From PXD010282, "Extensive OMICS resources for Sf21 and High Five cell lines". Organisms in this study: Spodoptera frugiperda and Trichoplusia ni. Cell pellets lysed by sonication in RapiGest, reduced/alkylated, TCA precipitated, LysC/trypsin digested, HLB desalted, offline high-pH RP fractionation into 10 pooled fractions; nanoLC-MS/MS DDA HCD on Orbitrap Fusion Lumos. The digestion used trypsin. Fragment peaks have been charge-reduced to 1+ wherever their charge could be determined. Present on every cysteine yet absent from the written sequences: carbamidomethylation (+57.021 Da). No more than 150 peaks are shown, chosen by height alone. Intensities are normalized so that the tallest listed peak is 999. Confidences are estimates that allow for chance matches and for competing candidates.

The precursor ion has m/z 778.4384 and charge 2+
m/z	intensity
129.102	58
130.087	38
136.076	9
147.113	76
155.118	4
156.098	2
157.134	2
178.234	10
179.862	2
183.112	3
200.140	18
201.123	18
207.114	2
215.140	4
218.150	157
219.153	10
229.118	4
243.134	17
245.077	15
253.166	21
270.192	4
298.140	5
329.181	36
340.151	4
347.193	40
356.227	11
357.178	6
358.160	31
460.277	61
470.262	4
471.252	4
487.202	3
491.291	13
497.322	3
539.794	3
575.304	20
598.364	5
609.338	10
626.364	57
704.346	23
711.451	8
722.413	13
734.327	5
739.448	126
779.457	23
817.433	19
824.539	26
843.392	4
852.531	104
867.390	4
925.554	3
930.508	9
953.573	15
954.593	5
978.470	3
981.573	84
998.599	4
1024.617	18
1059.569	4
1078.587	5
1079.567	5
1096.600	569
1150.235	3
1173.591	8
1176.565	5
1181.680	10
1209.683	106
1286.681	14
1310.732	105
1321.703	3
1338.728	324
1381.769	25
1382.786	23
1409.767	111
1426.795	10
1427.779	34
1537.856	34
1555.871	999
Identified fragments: 1555.871 is parent; 1096.600 is b9; 1338.728 is b11; 218.150 is y2; 739.448 is b6; 1409.767 is b12; 1209.683 is b10; 1310.732 is a11; 852.531 is b7; 981.573 is b8; 147.113 is y1; 460.277 is y4; 129.102 is y1-H2O; 626.364 is b5; 347.193 is y3; 130.087 is y1-NH3; 329.181 is y3-H2O; 358.160 is int IED; 824.539 is a7; 1381.769 is a12; 704.346 is y6; 253.166 is b2-NH3; 575.304 is y5; 817.433 is y7; 200.140 is y2-H2O; 201.123 is y2-NH3; 243.134 is int EI; 953.573 is a8; 245.077 is int ED; 1286.681 is y11; 491.291 is b8²⁺; 219.153 is y2 isotope; 609.338 is b5-NH3; 930.508 is y8; 1173.591 is y10; 711.451 is a6; 357.178 is int INE; 1078.587 is b9-H2O; 1079.567 is b9-NH3; 598.364 is a5; 270.192 is b2; 229.118 is int DL; 340.151 is int IED-H2O; 215.140 is int EI-CO; 470.262 is int INEI; 497.322 is b4; 1321.703 is b11-NH3; 487.202 is int EDLE; 539.794 is b9-H2O²⁺
First choice: IRINEIIEDLEAK 99%
PTMs: none | Calculated monoisotopic mass: 1554.8617 Da | Precursor neutral mass: 1554.862 Da